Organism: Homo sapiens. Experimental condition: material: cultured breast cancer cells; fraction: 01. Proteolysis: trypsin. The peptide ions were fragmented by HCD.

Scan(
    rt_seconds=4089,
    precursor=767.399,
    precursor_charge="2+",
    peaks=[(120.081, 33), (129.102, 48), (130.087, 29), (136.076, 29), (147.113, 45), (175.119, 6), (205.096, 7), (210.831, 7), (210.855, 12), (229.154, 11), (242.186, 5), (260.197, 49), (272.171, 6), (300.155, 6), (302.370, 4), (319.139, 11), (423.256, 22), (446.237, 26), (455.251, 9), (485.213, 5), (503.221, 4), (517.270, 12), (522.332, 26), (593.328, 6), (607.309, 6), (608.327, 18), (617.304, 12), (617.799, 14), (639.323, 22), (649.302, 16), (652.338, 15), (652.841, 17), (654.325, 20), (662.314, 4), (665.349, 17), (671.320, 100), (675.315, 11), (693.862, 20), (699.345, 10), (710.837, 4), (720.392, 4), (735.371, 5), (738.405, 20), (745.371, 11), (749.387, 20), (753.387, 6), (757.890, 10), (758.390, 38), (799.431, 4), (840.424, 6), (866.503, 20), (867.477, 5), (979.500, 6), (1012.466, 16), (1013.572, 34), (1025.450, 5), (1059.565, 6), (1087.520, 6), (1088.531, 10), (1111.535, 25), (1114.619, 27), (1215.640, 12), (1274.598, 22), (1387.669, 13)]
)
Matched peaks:
| m/z | ion |
|---|---|
| 147.113 | y1 +K |
| 260.197 | y2 +L |
| 423.256 | y3 +Y |
| 522.332 | y4 +V |
| 738.405 | y6 +TD |
| 866.503 | y7 +K |
| 1013.572 | y8 +F |
| 1114.619 | y9 +T |
| 1215.640 | y10 +T |
| 608.327 | y10++ |
| 665.349 | y11++ +N |
| 693.862 | y12++ +G |
| 205.096 | b2 +FG |
| 319.139 | b3 +N |
| 1012.466 | b9 |
| 1111.535 | b10 +V |
| 1274.598 | b11 +Y |
| 1387.669 | b12 +L |
| 129.102 | y1-H2O |
| 130.087 | y1-NH3 |
| 242.186 | y2-H2O |
| 720.392 | y6-H2O |
| 503.221 | b5-H2O |
| 758.390 | p-H2O++ |
| 120.081 | imm F |
| 136.076 | imm Y |
Possible peptides:
1. FGNTTFKTDVYLK (secure)
PTMs: none
Chemical formula: C72H108N16O21
Calculated mass: 1532.7875 Da
Explained intensity: 56%
Bond coverage: 11 of 12
Source protein: C2 domain-containing protein 5 (C2CD5, Q86YS7)
Location: 33-45
Observed mass: 1532.783 Da